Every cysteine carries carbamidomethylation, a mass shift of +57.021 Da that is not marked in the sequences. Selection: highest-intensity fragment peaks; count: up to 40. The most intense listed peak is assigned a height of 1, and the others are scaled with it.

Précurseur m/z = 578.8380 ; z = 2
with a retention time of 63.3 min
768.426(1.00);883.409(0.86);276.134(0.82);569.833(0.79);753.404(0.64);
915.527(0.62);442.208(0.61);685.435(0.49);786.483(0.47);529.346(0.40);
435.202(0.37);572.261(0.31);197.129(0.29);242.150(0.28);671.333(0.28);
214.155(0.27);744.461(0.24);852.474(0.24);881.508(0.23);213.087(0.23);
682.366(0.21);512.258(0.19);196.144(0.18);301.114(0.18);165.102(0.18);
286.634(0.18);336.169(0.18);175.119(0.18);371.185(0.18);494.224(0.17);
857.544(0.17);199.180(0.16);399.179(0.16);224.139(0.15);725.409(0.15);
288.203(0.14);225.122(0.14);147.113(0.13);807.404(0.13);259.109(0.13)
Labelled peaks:
  175.119 y1
  288.203 y2
  529.346 y4
  685.435 y6
  786.483 y7
  915.527 y8
  242.150 b2
  224.139 b2-H2O
  225.122 b2-NH3
  214.155 a2
  569.833 precursor-H2O^2+
Sequence: QLETGVLQIR
Estimated confidence: very strong
Molecular formula: C50H89N15O16; Calculated mass: 1155.6612 Da; Explained intensity: 31%; Source protein: Roundabout guidance receptor 1 (ROBO1, A0AAA9SYD9); Residues: 507-516; Taxon: Bos taurus

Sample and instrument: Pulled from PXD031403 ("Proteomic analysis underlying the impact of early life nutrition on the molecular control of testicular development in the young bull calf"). The sample was taken from Bos taurus. Sample conditions: material: testes parenchyma. Protease for the digest: trypsin. Acquisition: HCD on Q Exactive.